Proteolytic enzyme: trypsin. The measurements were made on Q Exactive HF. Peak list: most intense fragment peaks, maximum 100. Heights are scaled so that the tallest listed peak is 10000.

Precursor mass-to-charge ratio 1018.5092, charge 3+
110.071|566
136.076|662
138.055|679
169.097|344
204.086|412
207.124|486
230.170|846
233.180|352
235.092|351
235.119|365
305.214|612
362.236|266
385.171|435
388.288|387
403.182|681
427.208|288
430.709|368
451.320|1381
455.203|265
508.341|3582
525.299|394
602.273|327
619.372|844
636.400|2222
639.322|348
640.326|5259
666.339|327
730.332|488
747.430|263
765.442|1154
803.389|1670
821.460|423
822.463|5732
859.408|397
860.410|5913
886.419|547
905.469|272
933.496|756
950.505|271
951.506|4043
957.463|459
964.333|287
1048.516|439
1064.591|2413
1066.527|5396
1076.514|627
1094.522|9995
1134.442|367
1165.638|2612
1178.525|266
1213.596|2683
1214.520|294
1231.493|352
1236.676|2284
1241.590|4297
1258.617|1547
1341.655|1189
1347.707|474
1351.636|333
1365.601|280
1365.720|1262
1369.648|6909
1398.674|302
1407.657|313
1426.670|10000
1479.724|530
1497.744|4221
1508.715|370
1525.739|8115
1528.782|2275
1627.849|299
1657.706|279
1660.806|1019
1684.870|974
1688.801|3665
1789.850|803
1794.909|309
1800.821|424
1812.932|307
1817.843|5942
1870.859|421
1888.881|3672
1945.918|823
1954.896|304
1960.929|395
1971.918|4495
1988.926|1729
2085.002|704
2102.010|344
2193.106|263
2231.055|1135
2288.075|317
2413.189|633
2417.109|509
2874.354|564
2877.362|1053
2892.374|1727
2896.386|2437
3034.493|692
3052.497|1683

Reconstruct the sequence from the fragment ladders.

In neutral form, the 3+ precursor at m/z 1018.5092 has a mass of 3052.506 Da.

y ions read from the C-terminal end; the starting point is water plus a proton (19.018):
y1 451.320: +432.302 = K(+304.21)
y2 508.341: +57.021 = G
y3 636.400: +128.059 = Q
y4 765.442: +129.042 = E
y5 822.463: +57.021 = G
y6 951.506: +129.043 = E
y7 1064.591: +113.085 = L/I
y8 1165.638: +101.047 = T
y9 1236.676: +71.038 = A
y10 1365.720: +129.044 = E
y11 1528.782: +163.062 = Y
y12 1627.849: +99.067 = V
y13 1684.870: +57.021 = G
y14 1812.932: +128.062 = Q
Step from the final y ion to the whole peptide (MH+): 1240.58 = a gap, not read here

Series: b; read from: N-terminus; start: a proton (1.007):
b1 362.236: +361.229 = G with the terminal +304.21
b2 525.299: +163.063 = Y
b3 640.326: +115.027 = D
b4 803.389: +163.063 = Y
b5 860.410: +57.021 = G
b6 957.463: +97.053 = P
b7 1094.522: +137.059 = H
b8 1241.590: +147.068 = F
b9 1369.648: +128.058 = Q
b10 1426.670: +57.022 = G
b11 1525.739: +99.069 = V
b12 1688.801: +163.062 = Y
b13 1817.843: +129.042 = E
b14 1888.881: +71.038 = A

matched_peptide = [TMTpro]-GYDYGPHFQGVYEATLEGEQGK[TMTpro]; calculated_mass = 3052.506 Da. Telling L from I takes more than these masses.

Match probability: 99%
Labelled peaks: Imm-H (110.071), Imm-Y (136.076), internal PH-CO (207.124), internal PH (235.119), tag ion (305.214), b1 (362.236), y1 (451.320), internal YGPH (455.203), y2 (508.341), b2 (525.299), y3-NH3 (619.372), y3 (636.400), b3 (640.326), internal PHFQGV (666.339), y4-H2O (747.430), y4 (765.442), b4 (803.389), y5 (822.463), b5 (860.410), y6-H2O (933.496), y6 (951.506), b6 (957.463), y7 (1064.591), a7 (1066.527), b7-H2O (1076.514), b7 (1094.522), y8 (1165.638), a8 (1213.596), y9 (1236.676), b8 (1241.590), a9 (1341.655), y10-H2O (1347.707), b9-H2O (1351.636), y10 (1365.720), b9 (1369.648), a10 (1398.674), b10 (1426.670), a11 (1497.744), b11-NH3 (1508.715), b11 (1525.739), y11 (1528.782), y12 (1627.849), a12 (1660.806), y13 (1684.870), b12 (1688.801), a13 (1789.850), y14-H2O (1794.909), b13-NH3 (1800.821), y14 (1812.932), b13 (1817.843), b14-H2O (1870.859), b14 (1888.881), b15-H2O (1971.918), b16-H2O (2085.002)